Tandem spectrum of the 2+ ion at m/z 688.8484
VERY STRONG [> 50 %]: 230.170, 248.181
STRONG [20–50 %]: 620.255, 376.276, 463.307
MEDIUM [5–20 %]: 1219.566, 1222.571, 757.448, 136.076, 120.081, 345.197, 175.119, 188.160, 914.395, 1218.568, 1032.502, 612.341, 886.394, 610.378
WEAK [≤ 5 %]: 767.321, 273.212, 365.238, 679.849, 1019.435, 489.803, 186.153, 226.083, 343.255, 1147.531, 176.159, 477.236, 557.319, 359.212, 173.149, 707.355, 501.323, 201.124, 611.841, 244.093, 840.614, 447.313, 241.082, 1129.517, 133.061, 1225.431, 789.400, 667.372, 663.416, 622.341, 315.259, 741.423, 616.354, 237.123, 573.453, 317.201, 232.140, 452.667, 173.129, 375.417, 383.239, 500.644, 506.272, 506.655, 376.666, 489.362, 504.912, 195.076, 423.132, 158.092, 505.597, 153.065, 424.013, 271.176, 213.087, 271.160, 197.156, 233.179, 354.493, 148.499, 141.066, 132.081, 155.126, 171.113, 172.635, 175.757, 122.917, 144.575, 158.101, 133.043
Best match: [+229.1629]-DC[+57.0215]DFFSK[+229.1629] (prob. 0.95)
Chemical formula: C56[13C]8H95N11[15N]2O18S
Calculated mass: 1375.6848 Da
Mass error: -1.8 ppm
Bond coverage: 5 of 6
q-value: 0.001
Source protein: Bridge-like lipid transfer protein family member 3B (BLTP3B, A0JNW5)
Protein positions: 632-638
Species: Homo sapiens
Peak assignments:
m/z 120.081: imm F
m/z 133.043: imm C(cam)
m/z 230.170: intact tag
m/z 317.201: a1
m/z 345.197: b1
m/z 376.276: y1
m/z 423.132: int C[+57.0215]DF
m/z 463.307: y2
m/z 477.236: a2
m/z 610.378: y3
m/z 620.255: b3
m/z 679.849: precursor-H2O²⁺
m/z 757.448: y4
m/z 767.321: b4
m/z 886.394: a5
m/z 914.395: b5
m/z 1032.502: y6

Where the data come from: The biological material was derived from Homo sapiens. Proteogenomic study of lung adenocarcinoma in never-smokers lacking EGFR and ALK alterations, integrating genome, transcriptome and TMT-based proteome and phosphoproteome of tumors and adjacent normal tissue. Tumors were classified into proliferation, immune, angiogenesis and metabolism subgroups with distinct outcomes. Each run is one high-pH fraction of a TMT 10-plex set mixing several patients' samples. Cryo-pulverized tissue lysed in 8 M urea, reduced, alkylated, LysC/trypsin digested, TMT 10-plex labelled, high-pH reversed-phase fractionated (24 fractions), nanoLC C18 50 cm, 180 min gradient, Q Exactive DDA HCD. Recorded for this sample: material: lung tissue; clinical group: never-smoker lung adenocarcinoma without EGFR or ALK alteration; extract: tryptic peptides, high-pH reversed-phase fraction, global proteome; fraction: 17. Proteins were proteolysed with trypsin. Instrument: Q Exactive, HCD.